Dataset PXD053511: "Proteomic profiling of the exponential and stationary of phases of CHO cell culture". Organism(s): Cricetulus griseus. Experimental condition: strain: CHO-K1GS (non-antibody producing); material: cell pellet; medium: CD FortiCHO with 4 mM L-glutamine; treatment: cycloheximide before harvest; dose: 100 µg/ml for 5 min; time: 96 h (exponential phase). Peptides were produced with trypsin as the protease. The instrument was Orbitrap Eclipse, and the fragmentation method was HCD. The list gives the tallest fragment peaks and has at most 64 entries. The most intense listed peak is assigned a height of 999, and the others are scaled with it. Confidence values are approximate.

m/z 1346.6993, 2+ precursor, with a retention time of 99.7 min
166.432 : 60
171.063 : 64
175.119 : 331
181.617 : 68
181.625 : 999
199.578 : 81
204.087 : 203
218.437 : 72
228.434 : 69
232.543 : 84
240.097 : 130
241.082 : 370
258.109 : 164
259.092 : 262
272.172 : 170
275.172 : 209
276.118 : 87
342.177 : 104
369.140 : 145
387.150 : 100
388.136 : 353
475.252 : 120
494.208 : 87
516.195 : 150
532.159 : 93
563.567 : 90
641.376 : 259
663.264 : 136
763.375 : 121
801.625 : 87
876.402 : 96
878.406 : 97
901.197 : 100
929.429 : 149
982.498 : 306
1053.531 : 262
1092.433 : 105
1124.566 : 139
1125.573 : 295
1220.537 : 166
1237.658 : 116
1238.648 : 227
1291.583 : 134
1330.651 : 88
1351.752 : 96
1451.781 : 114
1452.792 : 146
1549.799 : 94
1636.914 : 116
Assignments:
175.119,y1
272.172,y2
641.376,y7
982.498,y10
1053.531,y11
1124.566,y12
1237.658,y13
1451.781,y15
929.429,b9
240.097,int. GAE-H2O
258.109,int. GAE
369.140,int. EEQ-H2O
387.150,int. EEQ
1452.792,y15+i
Best hit: LGAEEQTEAQALTLLAAPEDAGAGIPR (prob. 90%)
Modified residues: none | Calculated mass: 2691.3715 Da | Precursor mass error: +4.6 ppm | Share of listed intensity explained: 31% | Backbone bonds with an ion: 9 of 26 | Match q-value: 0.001